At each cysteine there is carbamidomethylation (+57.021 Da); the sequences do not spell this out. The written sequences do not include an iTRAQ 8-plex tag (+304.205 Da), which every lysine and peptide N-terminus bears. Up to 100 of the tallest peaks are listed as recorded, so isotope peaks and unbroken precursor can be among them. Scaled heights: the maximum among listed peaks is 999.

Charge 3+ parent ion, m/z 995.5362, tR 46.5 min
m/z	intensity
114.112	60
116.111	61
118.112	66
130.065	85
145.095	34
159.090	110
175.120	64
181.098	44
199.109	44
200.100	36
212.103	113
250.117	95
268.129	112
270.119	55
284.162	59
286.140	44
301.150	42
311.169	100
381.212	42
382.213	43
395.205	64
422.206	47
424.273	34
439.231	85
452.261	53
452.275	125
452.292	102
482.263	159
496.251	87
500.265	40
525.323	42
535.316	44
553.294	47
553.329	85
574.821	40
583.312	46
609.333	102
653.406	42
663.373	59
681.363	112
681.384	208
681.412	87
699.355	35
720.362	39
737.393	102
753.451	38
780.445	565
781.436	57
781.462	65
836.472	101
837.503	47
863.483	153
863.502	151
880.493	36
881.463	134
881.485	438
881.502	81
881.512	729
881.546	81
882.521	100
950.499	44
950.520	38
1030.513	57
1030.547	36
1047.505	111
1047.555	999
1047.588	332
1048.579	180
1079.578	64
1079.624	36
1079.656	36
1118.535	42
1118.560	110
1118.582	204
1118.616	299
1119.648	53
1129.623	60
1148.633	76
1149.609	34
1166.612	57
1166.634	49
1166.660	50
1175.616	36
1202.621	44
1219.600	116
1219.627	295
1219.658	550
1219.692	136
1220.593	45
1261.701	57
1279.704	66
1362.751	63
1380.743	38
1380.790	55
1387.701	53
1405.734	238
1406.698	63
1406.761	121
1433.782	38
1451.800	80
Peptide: FTQVTPTSLTAQWTAPNVQLTGYR [very strong, 99%]
PTMs: only the fixed ones
Calculated mass: 2983.5710 Da
Precursor error: +5.3 ppm
Bond coverage: 21 of 23
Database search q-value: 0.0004
Protein match: Fibronectin (FN1, A0ABI7ZUC0)
Taxon: Felis catus
Precursor neutral mass: 2983.587 Da
Marked peaks: 175.120 is y1, 395.205 is y3, 496.251 is y4, 609.333 is y5, 737.393 is y6, 836.472 is y7, 950.499 is y8, 1047.555 is y9, 1118.582 is y10, 1219.658 is y11, 1405.734 is y12, 452.275 is b1, 553.329 is b2, 681.384 is b3, 780.445 is b4, 881.502 is b5, 1079.624 is b7, 1166.634 is b8, 1279.704 is b9, 1380.790 is b10, 1451.800 is b11, 720.362 is y6-NH3, 1030.547 is y9-NH3, 1202.621 is y11-NH3, 1387.701 is y12-H2O, 535.316 is b2-H2O, 663.373 is b3-H2O, 863.502 is b5-H2O, 1148.633 is b8-H2O, 1149.609 is b8-NH3, 1261.701 is b9-H2O, 1362.751 is b10-H2O, 1433.782 is b11-H2O, 525.323 is a2, 268.129 is int. PTS-H2O, 286.140 is int. PTS, 301.150 is int. TAQ, 311.169 is int. PNV, 439.231 is int. PNVQ, 159.090 is immonium W, 114.112 is reporter, 116.111 is reporter, 118.112 is reporter

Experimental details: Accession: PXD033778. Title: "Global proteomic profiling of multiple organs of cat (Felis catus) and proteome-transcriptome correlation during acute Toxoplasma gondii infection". The sample analysed here came from Felis catus. Conditions of this sample: time: 7 days post-infection. Peptides were produced with trypsin as the protease. Data were collected on TripleTOF 5600.